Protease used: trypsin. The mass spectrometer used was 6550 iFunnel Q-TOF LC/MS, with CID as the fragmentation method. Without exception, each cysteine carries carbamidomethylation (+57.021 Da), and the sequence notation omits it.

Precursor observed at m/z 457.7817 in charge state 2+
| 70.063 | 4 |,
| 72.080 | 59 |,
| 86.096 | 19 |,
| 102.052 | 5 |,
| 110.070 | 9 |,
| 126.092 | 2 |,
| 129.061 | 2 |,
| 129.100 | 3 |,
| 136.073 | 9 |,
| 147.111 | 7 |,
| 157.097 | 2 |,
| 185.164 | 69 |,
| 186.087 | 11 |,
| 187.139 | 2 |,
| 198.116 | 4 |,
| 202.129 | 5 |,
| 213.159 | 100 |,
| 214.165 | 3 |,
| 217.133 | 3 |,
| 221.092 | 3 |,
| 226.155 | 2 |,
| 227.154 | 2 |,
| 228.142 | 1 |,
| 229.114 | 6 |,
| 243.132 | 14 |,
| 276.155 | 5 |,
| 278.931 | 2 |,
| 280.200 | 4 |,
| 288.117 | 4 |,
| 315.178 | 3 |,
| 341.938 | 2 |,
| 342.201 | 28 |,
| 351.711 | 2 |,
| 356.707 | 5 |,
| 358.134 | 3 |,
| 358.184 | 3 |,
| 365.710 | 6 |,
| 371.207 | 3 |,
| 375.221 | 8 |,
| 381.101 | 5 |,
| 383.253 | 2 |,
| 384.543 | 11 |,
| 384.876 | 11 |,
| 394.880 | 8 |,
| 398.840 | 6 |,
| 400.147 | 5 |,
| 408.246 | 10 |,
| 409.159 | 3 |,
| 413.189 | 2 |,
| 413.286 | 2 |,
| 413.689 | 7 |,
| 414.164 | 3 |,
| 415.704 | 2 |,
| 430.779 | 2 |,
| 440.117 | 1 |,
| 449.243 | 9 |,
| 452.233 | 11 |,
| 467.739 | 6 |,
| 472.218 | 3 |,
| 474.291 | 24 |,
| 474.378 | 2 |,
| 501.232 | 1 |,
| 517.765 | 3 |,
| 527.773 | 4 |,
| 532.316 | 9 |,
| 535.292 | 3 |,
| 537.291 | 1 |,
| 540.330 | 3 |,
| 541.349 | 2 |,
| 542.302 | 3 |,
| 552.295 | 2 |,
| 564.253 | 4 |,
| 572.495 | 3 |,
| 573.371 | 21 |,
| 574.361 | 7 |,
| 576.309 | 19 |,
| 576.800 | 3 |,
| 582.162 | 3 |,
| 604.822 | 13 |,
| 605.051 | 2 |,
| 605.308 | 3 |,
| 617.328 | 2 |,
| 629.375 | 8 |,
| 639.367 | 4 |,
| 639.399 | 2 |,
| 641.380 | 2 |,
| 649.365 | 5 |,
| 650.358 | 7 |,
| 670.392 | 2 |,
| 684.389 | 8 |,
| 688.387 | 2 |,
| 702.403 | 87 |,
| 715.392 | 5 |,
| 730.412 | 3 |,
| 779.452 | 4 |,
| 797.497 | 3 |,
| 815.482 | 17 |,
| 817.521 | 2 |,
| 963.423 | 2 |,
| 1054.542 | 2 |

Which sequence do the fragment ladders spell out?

Precursor m/z 457.7817 at 2+ works out to 913.549 Da neutral mass.

From the C-terminus, the y series, with water plus one proton (19.018) as its origin:
y1 147.111: +128.093 = K
y2 276.155: +129.044 = E
y3 375.221: +99.066 = V
y4 474.291: +99.070 = V
y5 573.371: +99.080 = V
y6 702.403: +129.032 = E
y7 815.482: +113.079 = L/I
From the last y ion to the whole peptide (MH+): 99.07 = V

With a proton (1.007) as the starting point, the b ladder from the N-terminus reads:
b2 213.159: +212.152 = possibly L/I + V
b3 342.201: +129.042 = E
b5 540.330: +198.129 = a mass that would fit V + V
b6 639.399: +99.069 = V
Delta (MH+ - H2O - last b): 257.15 = possibly E + K, or R + T

Sequence matched: VLEVVVEK (theoretical mass 913.548 Da). Telling L from I takes more than these masses.

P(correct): 0.99
Ions assigned: 147.11 -> y1, 276.16 -> y2, 375.22 -> y3, 474.29 -> y4, 573.37 -> y5, 702.40 -> y6, 351.71 -> y6 2+, 815.48 -> y7, 408.25 -> y7 2+, 213.16 -> b2, 342.20 -> b3, 540.33 -> b5, 639.40 -> b6, 684.39 -> y6-H2O, 185.16 -> a2, 243.13 -> int. LE, 72.08 -> Imm-V, 86.10 -> Imm-L/I